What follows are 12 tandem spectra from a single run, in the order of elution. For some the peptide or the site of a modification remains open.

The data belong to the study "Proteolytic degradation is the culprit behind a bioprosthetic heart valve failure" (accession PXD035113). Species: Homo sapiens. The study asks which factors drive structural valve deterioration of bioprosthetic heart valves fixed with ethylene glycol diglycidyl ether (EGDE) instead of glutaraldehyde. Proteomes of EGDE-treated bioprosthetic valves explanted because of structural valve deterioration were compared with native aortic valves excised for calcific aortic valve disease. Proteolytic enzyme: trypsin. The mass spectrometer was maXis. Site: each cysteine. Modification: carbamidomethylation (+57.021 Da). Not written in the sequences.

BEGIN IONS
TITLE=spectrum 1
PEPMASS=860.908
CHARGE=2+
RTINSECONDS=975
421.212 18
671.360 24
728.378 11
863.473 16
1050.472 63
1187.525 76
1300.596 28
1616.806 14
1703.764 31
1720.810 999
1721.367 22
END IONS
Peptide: SGYLLHGSNEITCNR
Confidence: 0.90
Other contenders: n/a
Modifications: only the fixed ones
Chemical formula: C71H113N23O25S
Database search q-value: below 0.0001
Protein match: Coagulation factor XIII B chain (F13B, P05160)
Annotated peaks:
421.212 b4
671.360 b6
728.378 b7
1050.472 y9
1187.525 y10
1300.596 y11
1720.810 p

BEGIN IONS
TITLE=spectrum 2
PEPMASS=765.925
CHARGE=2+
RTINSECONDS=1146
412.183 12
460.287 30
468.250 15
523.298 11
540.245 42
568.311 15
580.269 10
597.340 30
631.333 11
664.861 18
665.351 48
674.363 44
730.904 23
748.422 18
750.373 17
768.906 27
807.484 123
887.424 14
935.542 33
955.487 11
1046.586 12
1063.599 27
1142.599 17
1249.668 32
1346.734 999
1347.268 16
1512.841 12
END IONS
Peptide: ALPGEQQPLHALTR
Confidence: 0.99
Other contenders: n/a
Modifications: none
Chemical formula: C67H111N21O20
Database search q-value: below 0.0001
Protein match: Insulin-like growth factor-binding protein 1 (IGFBP1, P08833)
Annotated peaks:
412.183 internal PGEQ
460.287 y4
468.250 b5
523.298 y9-H2O^2+
540.245 internal PGEQQ
597.340 y5
664.861 y12-H2O^2+
665.351 y12-NH3^2+
807.484 y7
935.542 y8
1046.586 y9-NH3
1063.599 y9
1142.599 b11
1249.668 y11
1346.734 y12

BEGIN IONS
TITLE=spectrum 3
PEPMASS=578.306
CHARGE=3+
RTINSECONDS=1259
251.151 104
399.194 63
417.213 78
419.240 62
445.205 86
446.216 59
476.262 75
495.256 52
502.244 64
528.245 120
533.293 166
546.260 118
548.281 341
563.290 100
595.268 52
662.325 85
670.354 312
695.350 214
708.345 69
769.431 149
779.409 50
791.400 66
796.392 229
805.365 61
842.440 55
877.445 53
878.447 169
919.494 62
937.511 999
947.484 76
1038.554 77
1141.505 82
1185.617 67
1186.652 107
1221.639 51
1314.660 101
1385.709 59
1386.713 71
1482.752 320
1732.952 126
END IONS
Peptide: not identified

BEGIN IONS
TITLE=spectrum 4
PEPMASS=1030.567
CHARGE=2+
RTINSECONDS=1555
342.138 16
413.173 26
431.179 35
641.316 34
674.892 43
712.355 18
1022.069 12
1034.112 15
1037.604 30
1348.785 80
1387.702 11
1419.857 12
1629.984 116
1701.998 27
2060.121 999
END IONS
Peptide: [+42.0106]-SETAPLAPTIPAPAEKTPVK
Confidence: 0.60
Other contenders: n/a
Annotated peaks:
413.173 b4-H2O
431.179 b4
641.316 b6
674.892 y13^2+
712.355 b7
1037.604 y10
1348.785 y13

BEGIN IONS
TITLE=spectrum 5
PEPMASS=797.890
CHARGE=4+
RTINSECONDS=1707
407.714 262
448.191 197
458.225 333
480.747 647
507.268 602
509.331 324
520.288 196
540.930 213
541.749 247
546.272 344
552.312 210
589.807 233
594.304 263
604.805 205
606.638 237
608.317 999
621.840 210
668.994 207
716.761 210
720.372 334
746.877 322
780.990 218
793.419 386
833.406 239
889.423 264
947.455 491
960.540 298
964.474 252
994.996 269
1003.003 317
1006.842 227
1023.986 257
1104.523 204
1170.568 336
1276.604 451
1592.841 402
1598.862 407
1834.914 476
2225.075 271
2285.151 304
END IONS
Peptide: RPSCDIDKPPPNIELTGNGYNELTGQFR
Confidence: 0.60
Other contenders: n/a
Annotated peaks:
458.225 internal NELT
507.268 y4
608.317 y5
668.994 b18^3+
833.406 y7-NH3
947.455 y8-NH3
964.474 y8
1003.003 b18^2+
1104.523 b20-NH3^2+
2225.075 b20

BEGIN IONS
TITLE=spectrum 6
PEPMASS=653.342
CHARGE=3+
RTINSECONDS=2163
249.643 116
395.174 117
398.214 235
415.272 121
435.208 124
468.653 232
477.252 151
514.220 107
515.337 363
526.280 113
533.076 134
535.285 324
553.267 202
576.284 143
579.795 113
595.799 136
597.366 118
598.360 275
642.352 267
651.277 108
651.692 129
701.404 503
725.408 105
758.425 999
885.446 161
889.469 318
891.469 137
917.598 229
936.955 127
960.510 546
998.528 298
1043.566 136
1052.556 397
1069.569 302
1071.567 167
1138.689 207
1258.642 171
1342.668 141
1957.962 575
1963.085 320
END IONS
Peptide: RLGNGVQCLAMGWGLLGR
Confidence: 0.90
Other contenders: n/a
Modifications: only the fixed ones
Chemical formula: C84H140N28O22S2
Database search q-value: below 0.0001
Protein match: Neutrophil elastase (ELANE, P08246)
Annotated peaks:
249.643 b5^2+
515.337 y5
526.280 b10-H2O^2+
535.285 b10^2+
701.404 y6
725.408 b7
758.425 y7
885.446 b8
889.469 y8
960.510 y9
998.528 b9
1069.569 b10

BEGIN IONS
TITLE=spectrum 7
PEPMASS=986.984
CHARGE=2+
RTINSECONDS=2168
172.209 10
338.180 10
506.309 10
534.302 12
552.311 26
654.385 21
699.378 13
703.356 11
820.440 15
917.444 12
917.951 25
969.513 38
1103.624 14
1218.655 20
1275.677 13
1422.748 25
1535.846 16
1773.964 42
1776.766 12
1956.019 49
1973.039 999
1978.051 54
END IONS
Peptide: unknown

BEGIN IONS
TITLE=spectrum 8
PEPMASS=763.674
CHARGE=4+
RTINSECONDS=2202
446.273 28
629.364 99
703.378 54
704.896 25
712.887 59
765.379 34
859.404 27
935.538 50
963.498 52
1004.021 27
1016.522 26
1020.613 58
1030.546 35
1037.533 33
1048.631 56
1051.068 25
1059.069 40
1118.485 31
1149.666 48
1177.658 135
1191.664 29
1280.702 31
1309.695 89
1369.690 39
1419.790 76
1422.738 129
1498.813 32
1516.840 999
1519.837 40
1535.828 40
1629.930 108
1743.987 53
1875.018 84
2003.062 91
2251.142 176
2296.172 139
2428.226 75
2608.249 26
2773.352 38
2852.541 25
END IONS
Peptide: no reliable match

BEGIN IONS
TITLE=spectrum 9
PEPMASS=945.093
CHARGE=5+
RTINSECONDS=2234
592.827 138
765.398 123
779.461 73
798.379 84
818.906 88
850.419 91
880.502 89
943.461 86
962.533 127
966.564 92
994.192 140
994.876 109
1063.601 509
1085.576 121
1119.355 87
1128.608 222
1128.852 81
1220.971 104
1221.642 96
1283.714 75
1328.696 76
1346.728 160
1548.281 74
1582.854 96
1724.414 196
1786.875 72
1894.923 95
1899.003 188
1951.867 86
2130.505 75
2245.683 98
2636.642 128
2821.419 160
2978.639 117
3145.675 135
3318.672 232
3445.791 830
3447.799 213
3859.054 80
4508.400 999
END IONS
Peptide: unknown

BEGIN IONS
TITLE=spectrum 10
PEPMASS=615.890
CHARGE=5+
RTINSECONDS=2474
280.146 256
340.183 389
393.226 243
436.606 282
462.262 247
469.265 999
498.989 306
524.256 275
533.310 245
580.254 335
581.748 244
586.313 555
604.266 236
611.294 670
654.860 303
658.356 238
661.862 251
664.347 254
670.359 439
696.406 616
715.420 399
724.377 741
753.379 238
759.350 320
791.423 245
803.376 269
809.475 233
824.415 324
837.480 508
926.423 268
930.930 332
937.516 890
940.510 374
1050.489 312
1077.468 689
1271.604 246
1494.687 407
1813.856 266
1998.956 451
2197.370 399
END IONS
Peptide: no peptide assigned

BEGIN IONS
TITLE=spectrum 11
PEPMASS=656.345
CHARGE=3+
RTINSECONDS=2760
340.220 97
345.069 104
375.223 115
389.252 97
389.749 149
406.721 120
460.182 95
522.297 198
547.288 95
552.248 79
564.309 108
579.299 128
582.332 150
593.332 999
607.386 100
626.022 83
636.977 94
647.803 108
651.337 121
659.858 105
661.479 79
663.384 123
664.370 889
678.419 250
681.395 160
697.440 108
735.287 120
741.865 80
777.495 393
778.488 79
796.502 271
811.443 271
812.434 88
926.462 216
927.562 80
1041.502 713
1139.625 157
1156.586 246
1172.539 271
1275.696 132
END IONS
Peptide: EQIKCLNNRFAAFIDK
Confidence: 0.90
Other contenders: n/a
Modifications: only the fixed ones
Chemical formula: C87H139N25O25S
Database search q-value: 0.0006
Annotated peaks:
375.223 y3
522.297 y4
593.332 y5
664.370 y6
811.443 y7
1156.586 b9

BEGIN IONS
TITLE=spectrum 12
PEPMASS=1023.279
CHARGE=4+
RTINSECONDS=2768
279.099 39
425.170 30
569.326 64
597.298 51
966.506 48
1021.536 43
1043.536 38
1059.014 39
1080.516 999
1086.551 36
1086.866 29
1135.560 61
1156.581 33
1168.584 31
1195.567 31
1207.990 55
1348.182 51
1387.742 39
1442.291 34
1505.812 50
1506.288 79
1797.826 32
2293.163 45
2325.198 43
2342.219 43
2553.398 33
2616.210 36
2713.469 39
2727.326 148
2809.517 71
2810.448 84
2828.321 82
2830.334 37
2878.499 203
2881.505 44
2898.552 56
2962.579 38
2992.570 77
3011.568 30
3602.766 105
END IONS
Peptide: ALVEGVDQLFTDYQIKDGHVILQLNSIPSSDFLCVR
Confidence: 0.60
Other contenders: n/a
Annotated peaks:
279.099 internal DY
569.326 b6
597.298 y10^2+
966.506 b26^3+
1080.516 y9
1156.581 b11-NH3
1505.812 b27^2+
2325.198 b21-NH3
2342.219 b21
2810.448 b25
2992.570 b27-H2O
3602.766 y31-H2O